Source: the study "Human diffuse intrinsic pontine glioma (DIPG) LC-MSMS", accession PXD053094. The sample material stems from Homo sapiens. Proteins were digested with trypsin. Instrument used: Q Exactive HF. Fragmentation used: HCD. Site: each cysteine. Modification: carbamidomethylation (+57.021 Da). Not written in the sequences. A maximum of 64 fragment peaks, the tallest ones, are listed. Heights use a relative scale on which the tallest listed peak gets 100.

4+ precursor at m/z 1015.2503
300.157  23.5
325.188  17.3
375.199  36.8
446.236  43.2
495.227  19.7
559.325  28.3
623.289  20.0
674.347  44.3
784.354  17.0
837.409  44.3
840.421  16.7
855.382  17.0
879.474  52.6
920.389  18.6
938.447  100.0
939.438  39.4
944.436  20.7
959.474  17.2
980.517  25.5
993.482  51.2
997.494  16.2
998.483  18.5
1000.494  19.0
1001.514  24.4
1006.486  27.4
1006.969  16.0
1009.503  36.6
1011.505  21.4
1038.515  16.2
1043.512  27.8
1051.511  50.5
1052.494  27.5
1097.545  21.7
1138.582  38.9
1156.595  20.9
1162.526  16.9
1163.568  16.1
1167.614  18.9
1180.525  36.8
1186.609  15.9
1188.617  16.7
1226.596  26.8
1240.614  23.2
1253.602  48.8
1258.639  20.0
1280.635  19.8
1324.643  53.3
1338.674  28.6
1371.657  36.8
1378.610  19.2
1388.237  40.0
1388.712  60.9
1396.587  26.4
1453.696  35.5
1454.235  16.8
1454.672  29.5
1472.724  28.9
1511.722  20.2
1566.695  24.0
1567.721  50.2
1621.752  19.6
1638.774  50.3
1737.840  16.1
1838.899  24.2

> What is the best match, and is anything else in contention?
1. SFIM[Oxidation]GADEALESELGLGELAGLTVANEADSLTYDIANNK (99%)

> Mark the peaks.
| m/z | ion |
|---|---|
| 938.447 | y8 |
| 1324.643 | y12 |
| 993.482 | y38++++ |
| 1638.774 | y15 |
| 1567.721 | y14 |
| 1253.602 | y11 |
| 674.347 | y6 |
| 837.409 | y7 |
| 446.236 | y4 |
| 1138.582 | y10 |
| 375.199 | y3 |
| 1180.525 | b11 |
| 1453.696 | y13 |
| 559.325 | y5 |
| 1396.587 | b13 |
| 1838.899 | y17 |
| 1566.695 | b15 |
| 300.157 | int ELG |
| 623.289 | b6 |
| 495.227 | b4 |
| 1621.752 | y15-NH3 |
| 1378.610 | b13-H2O |
| 920.389 | b9-H2O |
| 784.354 | y14++ |
| 1162.526 | b11-H2O |
| 1737.840 | y16 |